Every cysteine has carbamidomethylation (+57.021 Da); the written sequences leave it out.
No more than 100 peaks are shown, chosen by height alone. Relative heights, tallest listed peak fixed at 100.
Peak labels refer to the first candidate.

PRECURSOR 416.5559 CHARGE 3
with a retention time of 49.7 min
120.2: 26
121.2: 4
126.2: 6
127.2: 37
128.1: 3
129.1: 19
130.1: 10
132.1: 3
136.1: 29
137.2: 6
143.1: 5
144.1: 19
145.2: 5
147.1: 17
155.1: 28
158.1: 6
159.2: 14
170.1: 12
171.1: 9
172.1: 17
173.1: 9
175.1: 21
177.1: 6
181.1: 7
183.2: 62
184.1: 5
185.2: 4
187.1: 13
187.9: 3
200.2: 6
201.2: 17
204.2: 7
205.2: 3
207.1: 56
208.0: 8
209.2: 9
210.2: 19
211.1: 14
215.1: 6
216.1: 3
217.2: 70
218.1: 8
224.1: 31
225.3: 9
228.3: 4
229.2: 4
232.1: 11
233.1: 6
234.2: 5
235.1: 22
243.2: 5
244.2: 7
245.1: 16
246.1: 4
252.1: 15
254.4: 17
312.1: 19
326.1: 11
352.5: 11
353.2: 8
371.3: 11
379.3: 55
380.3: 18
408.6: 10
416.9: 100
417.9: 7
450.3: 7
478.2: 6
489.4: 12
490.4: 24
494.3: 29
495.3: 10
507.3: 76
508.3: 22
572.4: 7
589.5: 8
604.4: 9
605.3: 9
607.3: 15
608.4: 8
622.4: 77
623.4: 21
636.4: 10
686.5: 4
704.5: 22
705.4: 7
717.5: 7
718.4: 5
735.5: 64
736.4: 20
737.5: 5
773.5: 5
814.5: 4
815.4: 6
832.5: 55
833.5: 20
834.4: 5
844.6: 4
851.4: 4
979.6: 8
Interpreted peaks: y1+ (147.1), y3+ (450.3), y4+ (507.3), y4++ (254.4), y5+ (622.4), y6+ (735.5), y7+ (832.5), y8+ (979.6), y8++ (490.4), b2+ (172.1), b7++ (371.3), y1-H2O+ (129.1), y4-H2O+ (489.4), y7-H2O+ (814.5), y7-NH3+ (815.4), b2-NH3+ (155.1), b3-NH3+ (252.1), a2+ (144.1), imm F (120.2), y4+ M+1 (508.3), y5+ M+1 (623.4), y6+ M+1 (736.4), y7+ M+1 (833.5)
Candidate peptides:
1. NGPFPLDGFRK	99%
Formula: C58H86N16O15
Calculated mass: 1246.6459 Da
Bonds covered: 8 of 10
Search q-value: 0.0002
Measured neutral mass: 1246.646 Da
Stretches of unproven order: N1-G2, F9-R10

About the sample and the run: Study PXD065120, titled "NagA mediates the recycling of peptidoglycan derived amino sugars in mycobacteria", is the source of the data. Sample species: Mycolicibacterium smegmatis. Conditions of this sample: material: whole cells; medium: Middlebrook 7H9; time: mid-exponential phase (OD600 0.8); genotype: wild type. Peptides were generated by digestion with trypsin. Run on Orbitrap Fusion. Expect fragment mass errors of up to 0.5 m/z.